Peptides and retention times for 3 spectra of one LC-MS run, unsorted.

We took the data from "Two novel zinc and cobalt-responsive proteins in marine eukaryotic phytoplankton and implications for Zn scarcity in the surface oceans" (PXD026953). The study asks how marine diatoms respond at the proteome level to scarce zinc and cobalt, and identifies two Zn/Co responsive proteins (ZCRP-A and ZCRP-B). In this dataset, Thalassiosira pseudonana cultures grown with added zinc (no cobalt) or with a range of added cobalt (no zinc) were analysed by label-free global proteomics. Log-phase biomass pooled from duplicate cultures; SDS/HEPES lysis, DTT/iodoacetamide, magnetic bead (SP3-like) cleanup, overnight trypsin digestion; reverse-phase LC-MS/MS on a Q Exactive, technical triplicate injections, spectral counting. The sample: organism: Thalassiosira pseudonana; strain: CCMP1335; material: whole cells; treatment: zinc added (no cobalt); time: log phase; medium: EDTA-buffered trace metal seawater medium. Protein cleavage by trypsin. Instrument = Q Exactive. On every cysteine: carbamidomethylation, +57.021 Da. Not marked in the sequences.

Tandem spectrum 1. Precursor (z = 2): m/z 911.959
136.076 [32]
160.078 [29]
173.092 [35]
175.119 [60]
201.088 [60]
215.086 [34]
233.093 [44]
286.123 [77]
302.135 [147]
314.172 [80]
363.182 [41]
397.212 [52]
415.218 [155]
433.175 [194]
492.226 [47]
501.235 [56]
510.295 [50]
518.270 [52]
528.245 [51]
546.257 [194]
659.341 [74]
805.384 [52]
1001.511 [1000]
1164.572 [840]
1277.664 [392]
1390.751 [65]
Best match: MTAELIYPVAIEEGMR, high
Peak annotations:
136.076 [32] [immonium Y]
160.078 [29] [?]
173.092 [35] [internal TA]
175.119 [60] [y1]
201.088 [60] [internal AE]
215.086 [34] [b2-H2O]
233.093 [44] [b2]
286.123 [77] [b3-H2O]
302.135 [147] [internal TAE]
314.172 [80] [internal AEL]
363.182 [41] [y3]
397.212 [52] [?]
415.218 [155] [internal TAEL]
433.175 [194] [b4]
492.226 [47] [y4]
501.235 [56] [?]
510.295 [50] [internal PVAIE]
518.270 [52] [?]
528.245 [51] [b5-H2O]
546.257 [194] [b5]
659.341 [74] [b6]
805.384 [52] [y7]
1001.511 [1000] [y9]
1164.572 [840] [y10]
1277.664 [392] [y11]
1390.751 [65] [y12]
RT (min): 181.9

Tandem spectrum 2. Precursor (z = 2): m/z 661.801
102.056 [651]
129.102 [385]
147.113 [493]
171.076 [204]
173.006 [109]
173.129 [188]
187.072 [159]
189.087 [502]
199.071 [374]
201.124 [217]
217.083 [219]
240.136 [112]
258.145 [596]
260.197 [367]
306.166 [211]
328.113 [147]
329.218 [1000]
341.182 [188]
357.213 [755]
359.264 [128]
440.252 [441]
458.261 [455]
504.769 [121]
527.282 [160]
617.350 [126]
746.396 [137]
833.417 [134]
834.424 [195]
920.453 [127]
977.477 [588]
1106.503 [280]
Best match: ESEGSSEEEVLK, high
Peak annotations:
102.056 [651] [a1]
129.102 [385] [y1-H2O]
147.113 [493] [y1]
171.076 [204] [?]
173.006 [109] [?]
173.129 [188] [?]
187.072 [159] [internal EG]
189.087 [502] [a2]
199.071 [374] [b2-H2O]
201.124 [217] [?]
217.083 [219] [b2]
240.136 [112] [?]
258.145 [596] [?]
260.197 [367] [y2]
306.166 [211] [?]
328.113 [147] [b3-H2O]
329.218 [1000] [?]
341.182 [188] [?]
357.213 [755] [?]
359.264 [128] [y3]
440.252 [441] [?]
458.261 [455] [?]
504.769 [121] [?]
527.282 [160] [?]
617.350 [126] [y5]
746.396 [137] [y6]
833.417 [134] [y7]
834.424 [195] [?]
920.453 [127] [y8]
977.477 [588] [y9]
1106.503 [280] [y10]
RT (min): 56.7

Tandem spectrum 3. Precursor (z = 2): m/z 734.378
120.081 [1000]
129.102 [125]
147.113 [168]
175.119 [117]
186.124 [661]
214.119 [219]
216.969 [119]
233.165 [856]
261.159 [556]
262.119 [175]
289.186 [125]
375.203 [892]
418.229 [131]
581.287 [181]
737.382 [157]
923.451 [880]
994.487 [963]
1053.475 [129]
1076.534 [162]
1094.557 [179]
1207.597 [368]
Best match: LFNVAGEGVYEAAK, high
Peak annotations:
120.081 [1000] [immonium F]
129.102 [125] [y1-H2O]
147.113 [168] [y1]
175.119 [117] [?]
186.124 [661] [internal NV-CO]
214.119 [219] [internal NV]
216.969 [119] [?]
233.165 [856] [a2]
261.159 [556] [b2]
262.119 [175] [internal FN]
289.186 [125] [y3]
375.203 [892] [b3]
418.229 [131] [y4]
581.287 [181] [y5]
737.382 [157] [y7]
923.451 [880] [y9]
994.487 [963] [y10]
1053.475 [129] [?]
1076.534 [162] [y11-NH3]
1094.557 [179] [?]
1207.597 [368] [y12]
RT (min): 120.1